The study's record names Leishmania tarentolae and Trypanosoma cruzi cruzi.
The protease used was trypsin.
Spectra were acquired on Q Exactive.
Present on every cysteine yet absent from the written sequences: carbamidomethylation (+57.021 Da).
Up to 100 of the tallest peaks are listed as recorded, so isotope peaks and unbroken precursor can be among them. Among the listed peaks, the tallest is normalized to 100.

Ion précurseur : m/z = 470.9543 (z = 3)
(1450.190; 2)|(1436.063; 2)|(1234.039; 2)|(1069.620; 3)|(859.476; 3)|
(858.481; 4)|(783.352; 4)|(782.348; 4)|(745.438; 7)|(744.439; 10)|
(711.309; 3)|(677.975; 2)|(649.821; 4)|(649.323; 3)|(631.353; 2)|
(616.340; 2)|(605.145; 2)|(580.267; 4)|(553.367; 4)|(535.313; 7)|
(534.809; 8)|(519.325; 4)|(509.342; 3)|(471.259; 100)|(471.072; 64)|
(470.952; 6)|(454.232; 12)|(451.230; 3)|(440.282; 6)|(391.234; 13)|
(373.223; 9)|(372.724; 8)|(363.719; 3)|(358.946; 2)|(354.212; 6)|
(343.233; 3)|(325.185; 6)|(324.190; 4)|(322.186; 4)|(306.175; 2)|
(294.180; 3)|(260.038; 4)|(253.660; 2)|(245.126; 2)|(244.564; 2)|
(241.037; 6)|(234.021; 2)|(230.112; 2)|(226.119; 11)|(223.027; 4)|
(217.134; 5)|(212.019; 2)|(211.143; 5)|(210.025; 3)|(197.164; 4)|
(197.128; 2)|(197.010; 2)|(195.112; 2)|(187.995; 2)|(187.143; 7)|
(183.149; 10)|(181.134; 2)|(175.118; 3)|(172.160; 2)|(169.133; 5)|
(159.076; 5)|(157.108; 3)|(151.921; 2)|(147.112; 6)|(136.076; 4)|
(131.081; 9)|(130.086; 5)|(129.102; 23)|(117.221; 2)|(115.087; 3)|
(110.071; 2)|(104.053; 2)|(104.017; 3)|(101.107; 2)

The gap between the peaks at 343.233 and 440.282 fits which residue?
Taking the difference yields 97.049, in agreement with proline (P), residue mass 97.053.

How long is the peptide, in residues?
12 residues long.

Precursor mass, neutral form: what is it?
1409.841 Da, obtained as 3 × (m/z − 1.00728).

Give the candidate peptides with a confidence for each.
KTIPINPQKPFK
Posterior probability: 0.99

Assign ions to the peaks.
a(1) (101.107); y(1)-H2O (129.102); y(1)-NH3 (130.086); y(1) (147.112); y(2) (294.180); y(5)++ (324.190); PIN internal (325.185); b(3) (343.233); PQK internal (354.212); y(6)++ (372.724); y(3)-H2O (373.223); y(3) (391.234); b(4) (440.282); precursor+++ (470.952); y(4) (519.325); y(9)++ (534.809); y(9)++ M+1 (535.313); b(5) (553.367); y(6) (744.439); y(6) M+1 (745.438); y(7) (858.481)

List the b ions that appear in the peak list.
b3, b4 and b5.

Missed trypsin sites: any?
Yes: after K1 (1 in all).

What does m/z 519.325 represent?
m/z 519.325 is identified as y(4), representing the last 4 residues (KPFK), charge 1+.

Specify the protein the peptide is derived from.
Pyruvate dehydrogenase E1 component subunit alpha (C3747_2g671, O96865, Trypanosoma cruzi), residues 13 to 24; number of other genes with the same peptide: 3.